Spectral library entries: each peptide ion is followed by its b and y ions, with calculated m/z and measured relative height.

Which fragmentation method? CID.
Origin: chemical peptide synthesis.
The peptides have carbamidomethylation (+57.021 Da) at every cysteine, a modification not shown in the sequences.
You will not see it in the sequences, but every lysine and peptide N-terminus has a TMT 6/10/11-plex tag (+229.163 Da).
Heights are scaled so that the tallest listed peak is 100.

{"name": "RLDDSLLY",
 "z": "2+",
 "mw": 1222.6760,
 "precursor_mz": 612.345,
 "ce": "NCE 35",
 "mz": [182.081,295.165,365.208,386.271,408.724,465.266,495.281,499.355,521.808,729.409,816.441,929.525,1042.609],
 "relInt": [2,6,50,3,11,35,1,3,100,10,2,21,10],
 "ion": ["y1","y2","b4++","b1","b5++","b6++","y4","b2","b7++","b4","b5","b6","b7"]}

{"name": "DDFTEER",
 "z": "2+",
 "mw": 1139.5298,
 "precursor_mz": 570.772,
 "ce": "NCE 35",
 "mz": [175.119,304.162,345.197,398.677,460.224,534.252,607.292,681.320,708.340,796.347,837.383,966.425],
 "relInt": [11,71,11,2,53,2,7,44,12,13,100,30],
 "ion": ["y1","y2","b1","y6++","b2","y4","b3","y5","b4","y6","b5","b6"]}

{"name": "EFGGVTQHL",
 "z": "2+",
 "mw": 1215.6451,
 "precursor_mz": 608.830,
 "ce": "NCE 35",
 "mz": [249.637,269.161,359.213,397.219,498.267,506.281,543.282,563.303,620.324,711.378,719.393,820.440,858.447,948.499],
 "relInt": [4,29,5,2,8,4,62,4,10,2,35,25,4,100],
 "ion": ["y4++","y2","b1","y3","y4","b2","b8++","b3","b4","y7","b5","b6","y8","b7"]}

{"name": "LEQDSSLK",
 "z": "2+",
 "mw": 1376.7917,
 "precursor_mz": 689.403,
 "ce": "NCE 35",
 "mz": [343.254,376.276,472.297,489.360,576.392,600.355,663.424,715.382,778.451,802.414,889.446,906.509,1002.531,1035.552],
 "relInt": [16,27,31,10,10,13,100,92,15,6,20,25,13,25],
 "ion": ["b1","y1","b2","y2","y3","b3","y4","b4","y5","b5","b6","y6","b7","y7"]}

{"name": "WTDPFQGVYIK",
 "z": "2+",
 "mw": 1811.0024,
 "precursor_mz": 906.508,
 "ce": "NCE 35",
 "mz": [376.276,416.250,489.360,517.297,632.324,652.423,751.492,808.513,876.445,936.572,1004.504,1061.525,1083.640,1160.594,1180.693,1295.720,1323.657,1396.767,1436.741],
 "relInt": [12,8,8,5,100,17,3,11,4,3,6,4,1,7,80,4,4,6,4],
 "ion": ["y1","b1","y2","b2","b3","y3","y4","y5","b5","y6","b6","b7","y7","b8","y8","y9","b9","y10","b10"]}

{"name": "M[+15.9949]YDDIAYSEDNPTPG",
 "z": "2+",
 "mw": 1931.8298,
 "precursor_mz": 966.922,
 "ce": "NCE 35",
 "mz": [371.193,485.235,540.269,600.262,655.296,729.305,770.323,816.337,883.407,954.444,979.400,1050.438,1117.507,1204.539,1333.582,1448.609,1562.652,1760.752],
 "relInt": [10,6,2,3,5,3,6,42,36,25,5,10,100,15,9,12,67,57],
 "ion": ["y4","y5","b2","y6","b3","y7","b4","y8","b5","b6","y9","y10","b7","b8","b9","b10","b11","b13"]}

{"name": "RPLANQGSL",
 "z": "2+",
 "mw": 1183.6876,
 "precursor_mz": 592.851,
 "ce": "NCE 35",
 "mz": [219.134,276.155,334.226,386.271,391.248,404.214,455.277,483.324,518.257,527.304,667.445,781.488,799.431,909.547,966.568,1053.600],
 "relInt": [2,2,2,24,12,3,28,35,24,100,8,12,19,6,7,2],
 "ion": ["y2","y3","b4++","b1","b5++","y4","b6++","b2","y5","b8++","b4","b5","y8","b6","b7","b8"]}

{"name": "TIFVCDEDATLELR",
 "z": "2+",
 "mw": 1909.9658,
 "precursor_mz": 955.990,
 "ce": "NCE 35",
 "mz": [288.203,331.218,417.246,444.302,530.330,591.370,631.377,690.439,702.414,734.343,817.441,850.469,946.484,965.496,1061.511,1094.539,1209.566,1221.542,1280.603,1320.610,1381.651,1467.678,1494.735,1580.762,1623.777,1736.861],
 "relInt": [10,15,3,23,3,38,5,33,100,1,16,13,90,42,15,13,81,37,9,31,8,48,4,20,27,7],
 "ion": ["y2","b1","y3","b2","y4","b3","y5","b4","y6","y12++","y7","b5","y8","b6","y9","b7","b8","y10","b9","y11","b10","y12","b11","y13","b12","b13"]}

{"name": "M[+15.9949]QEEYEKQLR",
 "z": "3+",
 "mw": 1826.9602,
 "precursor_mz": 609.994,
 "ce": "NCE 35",
 "mz": [387.263,533.316,597.838,827.432],
 "relInt": [50,100,50,50],
 "ion": ["y4++","y6++","y7++","b9++"]}

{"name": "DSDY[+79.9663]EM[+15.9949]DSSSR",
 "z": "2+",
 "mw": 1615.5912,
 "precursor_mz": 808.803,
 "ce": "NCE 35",
 "mz": [345.197,349.183,432.229,436.215,547.256,551.242,593.192,636.708,698.277,790.286,827.320,919.328,1066.364,1070.350,1181.391,1185.377,1268.423,1272.409,1442.487],
 "relInt": [30,3,6,76,50,7,2,2,13,100,2,16,5,28,41,3,3,17,4],
 "ion": ["b1","y3","b2","y4","b3","y5","y9++","y10++","y6","b4","y7","b5","b6","y8","b7","y9","b8","y10","b10"]}